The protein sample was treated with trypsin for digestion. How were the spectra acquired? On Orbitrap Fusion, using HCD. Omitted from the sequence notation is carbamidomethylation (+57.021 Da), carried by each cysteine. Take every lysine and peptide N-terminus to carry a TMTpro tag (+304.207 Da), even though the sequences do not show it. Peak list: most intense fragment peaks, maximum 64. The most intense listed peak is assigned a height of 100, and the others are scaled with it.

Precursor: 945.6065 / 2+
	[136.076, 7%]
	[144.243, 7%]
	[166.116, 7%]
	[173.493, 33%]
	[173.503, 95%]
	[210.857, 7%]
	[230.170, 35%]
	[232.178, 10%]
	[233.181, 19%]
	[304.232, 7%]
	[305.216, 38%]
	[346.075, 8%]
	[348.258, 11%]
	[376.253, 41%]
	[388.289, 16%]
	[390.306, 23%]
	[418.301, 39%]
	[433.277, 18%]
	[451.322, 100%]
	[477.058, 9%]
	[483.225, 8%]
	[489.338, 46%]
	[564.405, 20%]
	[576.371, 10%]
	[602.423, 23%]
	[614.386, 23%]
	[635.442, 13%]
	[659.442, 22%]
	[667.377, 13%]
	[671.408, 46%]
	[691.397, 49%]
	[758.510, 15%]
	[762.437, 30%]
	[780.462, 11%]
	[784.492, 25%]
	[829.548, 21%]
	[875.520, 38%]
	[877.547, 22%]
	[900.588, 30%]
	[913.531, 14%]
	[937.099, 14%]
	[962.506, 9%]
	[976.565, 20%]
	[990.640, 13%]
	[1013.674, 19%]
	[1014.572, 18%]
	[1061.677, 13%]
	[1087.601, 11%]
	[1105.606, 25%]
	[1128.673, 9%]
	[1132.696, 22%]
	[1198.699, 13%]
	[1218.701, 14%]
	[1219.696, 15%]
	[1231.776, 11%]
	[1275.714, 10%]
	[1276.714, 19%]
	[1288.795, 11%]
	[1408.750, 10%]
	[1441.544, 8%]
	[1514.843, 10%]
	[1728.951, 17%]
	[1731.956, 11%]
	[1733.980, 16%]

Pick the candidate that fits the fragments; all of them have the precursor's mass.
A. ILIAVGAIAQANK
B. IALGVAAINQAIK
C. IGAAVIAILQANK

B, sequence IALGVAAINQAIK. Matched b and y fragment ions: 2 for A, 17 for B and 8 for C.

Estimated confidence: very strong, 99%
Peak identities: 305.216 [cleaved tag], 390.306 [a1], 418.301 [b1], 451.322 [y1], 489.338 [b2], 564.405 [y2], 602.423 [b3], 635.442 [y3], 659.442 [b4], 758.510 [b5], 829.548 [b6], 877.547 [y5], 900.588 [b7], 937.099 [parent-17^2], 990.640 [y6], 1013.674 [b8], 1061.677 [y7], 1132.696 [y8], 1231.776 [y9], 1288.795 [y10]
Looks chimeric with: ALSDALTELGYK/2 at m/z 945.05, with 576.371 [b3], 614.386 [y2], 671.408 [y3], 691.397 [b4], 762.437 [b5], 784.492 [y4], 875.520 [b6], 913.531 [y5], 976.565 [b7], 1105.606 [b8], 1198.699 [y8], 1218.701 [b9], 1275.714 [b10]